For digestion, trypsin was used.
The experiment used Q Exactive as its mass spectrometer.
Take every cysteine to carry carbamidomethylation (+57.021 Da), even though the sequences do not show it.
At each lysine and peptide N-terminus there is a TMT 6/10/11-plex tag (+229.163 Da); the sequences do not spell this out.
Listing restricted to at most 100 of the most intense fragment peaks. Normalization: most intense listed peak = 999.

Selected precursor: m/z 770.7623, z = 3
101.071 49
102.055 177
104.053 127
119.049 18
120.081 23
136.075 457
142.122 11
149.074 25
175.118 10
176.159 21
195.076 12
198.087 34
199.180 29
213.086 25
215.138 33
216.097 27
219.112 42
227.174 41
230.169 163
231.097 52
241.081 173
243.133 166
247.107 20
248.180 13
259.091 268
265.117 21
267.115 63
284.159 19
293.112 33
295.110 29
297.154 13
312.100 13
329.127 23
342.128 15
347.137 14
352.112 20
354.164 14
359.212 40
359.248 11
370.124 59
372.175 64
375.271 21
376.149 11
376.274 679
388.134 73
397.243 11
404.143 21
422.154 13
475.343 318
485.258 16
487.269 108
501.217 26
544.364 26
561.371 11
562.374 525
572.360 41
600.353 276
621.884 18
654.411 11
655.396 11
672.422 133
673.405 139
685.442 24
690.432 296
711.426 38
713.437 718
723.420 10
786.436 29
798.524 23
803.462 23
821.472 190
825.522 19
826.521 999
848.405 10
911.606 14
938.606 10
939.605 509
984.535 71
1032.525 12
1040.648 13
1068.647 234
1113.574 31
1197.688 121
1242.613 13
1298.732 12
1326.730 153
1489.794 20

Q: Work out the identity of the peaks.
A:
- 376.274: y1 +K
- 475.343: y2 +V
- 562.374: y3 +S
- 690.432: y4 +Q
- 821.472: y5 +M
- 984.535: y6 +Y
- 1113.574: y7 +E
- 1242.613: y8 +E
- 359.212: b1 +E
- 487.269: b2 +Q
- 600.353: b3 +L
- 713.437: b4 +L
- 826.521: b5 +L
- 939.605: b6 +L
- 1068.647: b7 +E
- 1197.688: b8 +E
- 1326.730: b9 +E
- 1489.794: b10 +Y
- 359.248: y1-NH3
- 544.364: y3-H2O
- 672.422: y4-H2O
- 673.405: y4-NH3
- 803.462: y5-H2O
- 572.360: a3
- 685.442: a4
- 798.524: a5
- 911.606: a6
- 1040.648: a7
- 1298.732: a9
- 198.087: internal-QS-H2O
- 199.180: internal-LL-CO
- 215.138: internal-LE-CO
- 216.097: internal-QS
- 227.174: internal-LL
- 231.097: internal-EE-CO
- 241.081: internal-EE-H2O
- 243.133: internal-LE
- 259.091: internal-EE
- 265.117: internal-EY-CO
- 267.115: internal-YM-CO
- 293.112: internal-EY
- 295.110: internal-YM
- 329.127: internal-MQS-H2O
- 347.137: internal-MQS
- 354.164: internal-LEE-H2O
- 370.124: internal-EEE-H2O
- 372.175: internal-LEE
- 388.134: internal-EEE
- 404.143: internal-EEY-H2O
- 422.154: internal-EEY
- 485.258: internal-LLEE
- 501.217: internal-LEEE
- 101.071: immonium Q
- 102.055: immonium E
- 104.053: immonium M
- 136.075: immonium Y
- 230.169: cleaved tag

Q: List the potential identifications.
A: EQLLLLEEEYMQSVK (very strong)